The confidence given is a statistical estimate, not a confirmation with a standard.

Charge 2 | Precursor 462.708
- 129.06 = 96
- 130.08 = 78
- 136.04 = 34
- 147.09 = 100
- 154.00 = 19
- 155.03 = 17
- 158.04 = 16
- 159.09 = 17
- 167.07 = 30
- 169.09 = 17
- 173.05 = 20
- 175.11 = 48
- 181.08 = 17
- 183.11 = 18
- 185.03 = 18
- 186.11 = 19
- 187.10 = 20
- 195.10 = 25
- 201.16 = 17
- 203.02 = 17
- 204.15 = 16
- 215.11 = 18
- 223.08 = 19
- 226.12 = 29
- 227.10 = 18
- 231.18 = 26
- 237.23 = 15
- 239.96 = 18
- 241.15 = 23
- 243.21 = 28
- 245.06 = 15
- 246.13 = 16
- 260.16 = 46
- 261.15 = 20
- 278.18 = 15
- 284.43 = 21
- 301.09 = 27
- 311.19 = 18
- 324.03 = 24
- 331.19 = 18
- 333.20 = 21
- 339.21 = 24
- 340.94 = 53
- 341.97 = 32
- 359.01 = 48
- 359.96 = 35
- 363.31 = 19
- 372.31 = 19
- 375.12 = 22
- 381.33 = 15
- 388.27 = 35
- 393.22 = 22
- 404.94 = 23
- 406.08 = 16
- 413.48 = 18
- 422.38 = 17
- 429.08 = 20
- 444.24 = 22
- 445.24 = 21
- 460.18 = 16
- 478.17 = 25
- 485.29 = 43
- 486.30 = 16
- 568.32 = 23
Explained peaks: 147.09 y1, 260.16 y2, 331.19 y3, 388.27 y4, 485.29 y5, 129.06 y1-H2O, 568.32 y6-H3PO4, 241.15 b2-H2O, 231.18 a2, 486.30 y5 13C
Proposed peptide: EET(ph)PGALK, probability 99%
Chemical formula: C36H62N9O17P; Theoretical neutral mass: 923.4001 Da; Species: Mus musculus

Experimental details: Material from Mus musculus was analysed. Instrument used: Orbitrap Fusion Lumos. Expect fragment mass errors of up to 0.5 m/z.